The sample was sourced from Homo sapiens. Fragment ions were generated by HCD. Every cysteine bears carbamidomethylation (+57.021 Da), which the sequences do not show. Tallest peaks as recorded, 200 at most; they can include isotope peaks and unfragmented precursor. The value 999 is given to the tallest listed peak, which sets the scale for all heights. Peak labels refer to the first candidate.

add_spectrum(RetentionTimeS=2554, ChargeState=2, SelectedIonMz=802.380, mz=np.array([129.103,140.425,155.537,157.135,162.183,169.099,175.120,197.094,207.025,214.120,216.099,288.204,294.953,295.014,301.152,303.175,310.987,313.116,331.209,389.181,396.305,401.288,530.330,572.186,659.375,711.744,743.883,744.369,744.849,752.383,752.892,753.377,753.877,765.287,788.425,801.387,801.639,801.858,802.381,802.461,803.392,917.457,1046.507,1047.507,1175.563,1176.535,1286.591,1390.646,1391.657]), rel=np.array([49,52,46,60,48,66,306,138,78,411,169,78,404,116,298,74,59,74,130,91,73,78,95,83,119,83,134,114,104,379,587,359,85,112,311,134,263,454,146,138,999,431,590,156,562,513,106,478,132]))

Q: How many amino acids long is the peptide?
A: 13 amino acid residues.

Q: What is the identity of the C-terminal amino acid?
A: Arginine [R].

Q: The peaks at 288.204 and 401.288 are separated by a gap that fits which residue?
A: A difference of 113.084 is observed; it matches leucine or isoleucine (L/I), residue mass 113.084.

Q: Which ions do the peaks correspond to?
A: 175.120: y1 +R, 288.204: y2 +L, 401.288: y3 +L, 530.330: y4 +E, 659.375: y5 +E, 788.425: y6 +E, 917.457: y7 +E, 1046.507: y8 +E, 1175.563: y9 +E, 1390.646: y11 +SQ, 214.120: b2 +VN, 301.152: b3 +S, 1286.591: y10-NH3, 197.094: b2-NH3, 802.381: prec++, 216.099: SQ internal, 1047.507: y8 isotope, 1391.657: y11 isotope

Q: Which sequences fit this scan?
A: VNSQEEEEEELLR
Estimated probability: 99%

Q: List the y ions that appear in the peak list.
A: y1, y2, y3, y4, y5, y6, y7, y8, y9 and y11.

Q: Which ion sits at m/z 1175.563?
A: m/z 1175.563 is assigned as y9, that is, the last 9 residues (EEEEEELLR), charge 1+.

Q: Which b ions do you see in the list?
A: b2 and b3.

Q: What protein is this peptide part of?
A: BRCA1-A complex subunit RAP80 (UIMC1, Q96RL1), residues 99 to 111.